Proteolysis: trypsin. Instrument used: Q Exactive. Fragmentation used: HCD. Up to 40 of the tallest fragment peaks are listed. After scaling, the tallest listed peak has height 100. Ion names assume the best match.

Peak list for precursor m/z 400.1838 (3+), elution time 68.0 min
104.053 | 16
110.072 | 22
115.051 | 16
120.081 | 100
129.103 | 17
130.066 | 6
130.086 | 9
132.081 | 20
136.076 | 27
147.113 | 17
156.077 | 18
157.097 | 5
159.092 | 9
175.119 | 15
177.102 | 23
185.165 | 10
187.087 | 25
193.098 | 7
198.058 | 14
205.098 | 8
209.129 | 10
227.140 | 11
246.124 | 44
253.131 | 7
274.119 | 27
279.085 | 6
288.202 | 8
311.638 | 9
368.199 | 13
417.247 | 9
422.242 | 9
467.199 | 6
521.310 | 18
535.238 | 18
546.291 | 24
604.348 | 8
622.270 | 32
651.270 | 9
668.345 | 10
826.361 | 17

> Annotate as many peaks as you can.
[(110.072, "imm(H)"), (115.051, "internal-GG"), (120.081, "imm(F)"), (129.103, "internal-VG-CO"), (156.077, "y1"), (157.097, "internal-VG"), (159.092, "imm(W)"), (177.102, "internal-GF-CO"), (205.098, "internal-GF"), (246.124, "a2"), (274.119, "b2"), (311.638, "y6^2+"), (535.238, "y5"), (622.270, "y6"), (826.361, "y8")]

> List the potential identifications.
SWVGFSGGQHH, firm, 99%

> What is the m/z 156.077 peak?
Peak m/z 156.077 -> y1: the last residue (H), charge 1+.

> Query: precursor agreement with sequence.
The deviation from the calculated m/z of 400.1845 is -1.7 ppm.

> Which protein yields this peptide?
Regulator of chromosome condensation (RCC1, P18754, Homo sapiens), residues 295 to 305 (other genes whose proteins hold it: 5).

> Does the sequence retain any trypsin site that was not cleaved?
Zero missed sites.